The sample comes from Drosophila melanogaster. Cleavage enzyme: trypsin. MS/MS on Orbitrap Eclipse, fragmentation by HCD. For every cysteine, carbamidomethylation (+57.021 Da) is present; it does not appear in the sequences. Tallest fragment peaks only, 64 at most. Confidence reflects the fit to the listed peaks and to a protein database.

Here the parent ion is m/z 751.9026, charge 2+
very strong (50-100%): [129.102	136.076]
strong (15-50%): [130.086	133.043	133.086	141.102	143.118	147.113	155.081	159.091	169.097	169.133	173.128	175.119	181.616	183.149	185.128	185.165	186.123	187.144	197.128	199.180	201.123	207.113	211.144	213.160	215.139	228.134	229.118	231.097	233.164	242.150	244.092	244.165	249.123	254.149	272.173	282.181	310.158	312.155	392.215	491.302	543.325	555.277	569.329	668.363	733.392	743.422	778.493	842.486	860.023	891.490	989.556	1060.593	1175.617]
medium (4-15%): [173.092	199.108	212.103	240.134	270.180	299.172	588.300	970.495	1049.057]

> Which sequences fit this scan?
VDLDAFVTLAWPR
Probability: 0.99

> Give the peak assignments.
175.119 [y_1], 272.173 [y_2], 743.422 [y_6], 842.486 [y_7], 989.556 [y_8], 1060.593 [y_9], 1175.617 [y_10], 159.091 [W immonium]

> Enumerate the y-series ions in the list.
y1, y2, y6, y7, y8, y9 and y10.